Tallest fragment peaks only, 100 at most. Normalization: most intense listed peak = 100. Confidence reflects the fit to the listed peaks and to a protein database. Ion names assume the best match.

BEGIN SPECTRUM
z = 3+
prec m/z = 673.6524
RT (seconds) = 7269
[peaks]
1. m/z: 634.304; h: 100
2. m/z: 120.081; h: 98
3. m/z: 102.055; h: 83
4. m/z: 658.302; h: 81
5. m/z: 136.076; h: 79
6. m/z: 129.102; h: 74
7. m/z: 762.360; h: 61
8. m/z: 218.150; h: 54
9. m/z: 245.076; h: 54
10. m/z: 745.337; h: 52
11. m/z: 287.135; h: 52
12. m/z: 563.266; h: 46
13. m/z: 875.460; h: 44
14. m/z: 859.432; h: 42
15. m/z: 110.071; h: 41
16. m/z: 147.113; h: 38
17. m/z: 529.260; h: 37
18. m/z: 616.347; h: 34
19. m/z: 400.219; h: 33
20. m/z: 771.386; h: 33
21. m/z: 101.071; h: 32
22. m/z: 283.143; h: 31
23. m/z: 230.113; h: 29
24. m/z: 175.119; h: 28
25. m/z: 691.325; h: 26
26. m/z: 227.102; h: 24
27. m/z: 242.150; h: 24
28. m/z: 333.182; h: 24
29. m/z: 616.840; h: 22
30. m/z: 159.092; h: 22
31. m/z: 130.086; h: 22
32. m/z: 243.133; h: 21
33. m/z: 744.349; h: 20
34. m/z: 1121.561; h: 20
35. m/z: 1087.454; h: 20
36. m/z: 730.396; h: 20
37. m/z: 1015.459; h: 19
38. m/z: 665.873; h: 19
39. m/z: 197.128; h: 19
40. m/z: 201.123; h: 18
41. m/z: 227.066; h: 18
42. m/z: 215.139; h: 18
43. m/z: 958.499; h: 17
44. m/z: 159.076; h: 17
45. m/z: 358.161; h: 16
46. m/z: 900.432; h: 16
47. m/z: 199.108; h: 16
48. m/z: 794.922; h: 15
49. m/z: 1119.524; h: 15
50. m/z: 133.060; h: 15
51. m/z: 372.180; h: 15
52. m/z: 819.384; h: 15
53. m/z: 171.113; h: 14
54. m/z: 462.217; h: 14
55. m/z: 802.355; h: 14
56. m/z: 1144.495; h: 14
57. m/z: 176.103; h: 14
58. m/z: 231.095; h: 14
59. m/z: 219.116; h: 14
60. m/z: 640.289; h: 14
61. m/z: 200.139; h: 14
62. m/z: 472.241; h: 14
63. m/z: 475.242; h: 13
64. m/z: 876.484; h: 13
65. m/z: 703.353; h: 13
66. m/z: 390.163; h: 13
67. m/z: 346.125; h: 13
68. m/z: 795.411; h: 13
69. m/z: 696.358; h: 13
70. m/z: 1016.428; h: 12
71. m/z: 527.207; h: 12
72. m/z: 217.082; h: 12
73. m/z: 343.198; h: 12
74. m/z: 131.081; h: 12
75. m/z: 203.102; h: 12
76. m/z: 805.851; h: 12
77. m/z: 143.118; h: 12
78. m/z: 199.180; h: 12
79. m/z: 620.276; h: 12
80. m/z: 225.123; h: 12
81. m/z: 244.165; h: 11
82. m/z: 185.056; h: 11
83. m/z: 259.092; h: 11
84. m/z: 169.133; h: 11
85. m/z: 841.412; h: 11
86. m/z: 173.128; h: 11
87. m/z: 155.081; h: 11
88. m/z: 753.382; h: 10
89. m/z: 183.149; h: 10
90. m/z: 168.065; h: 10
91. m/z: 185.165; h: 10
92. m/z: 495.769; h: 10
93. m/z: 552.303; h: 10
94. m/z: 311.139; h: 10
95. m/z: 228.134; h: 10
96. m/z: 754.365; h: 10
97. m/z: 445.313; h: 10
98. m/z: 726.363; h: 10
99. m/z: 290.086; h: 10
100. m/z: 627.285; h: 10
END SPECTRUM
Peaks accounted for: 147.113 (y1), 218.150 (y2), 462.217 (y4), 563.266 (y5), 634.304 (y6), 762.360 (y7), 1119.524 (y10), 159.076 (b1), 287.135 (b2), 400.219 (b3), 529.260 (b4), 658.302 (b5), 771.386 (b6), 900.432 (b7), 1015.459 (b8), 1144.495 (b9), 129.102 (y1-H2O), 130.086 (y1-NH3), 200.139 (y2-H2O), 201.123 (y2-NH3), 744.349 (y7-H2O), 745.337 (y7-NH3), 640.289 (b5-H2O), 753.382 (b6-H2O), 754.365 (b6-NH3), 131.081 (a1), 346.125 (internal TED), 358.161 (internal LED), 101.071 (imm Q), 102.055 (imm E)
Match: [Carbamidomethyl]-TQLEELEDELQATEDAK
Chance of being right: 70%
Next best: TQLE[Carbamidomethyl]ELEDELQATEDAK 5%
The fragments leave the site open.
Neutral mass: 2017.935 Da

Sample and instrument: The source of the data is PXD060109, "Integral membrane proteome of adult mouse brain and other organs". This one is from Mus musculus. Sample conditions: genotype: wild type; material: bladder; extract: integral membrane fraction (carbonate-extracted); time: adult. Digested with trypsin.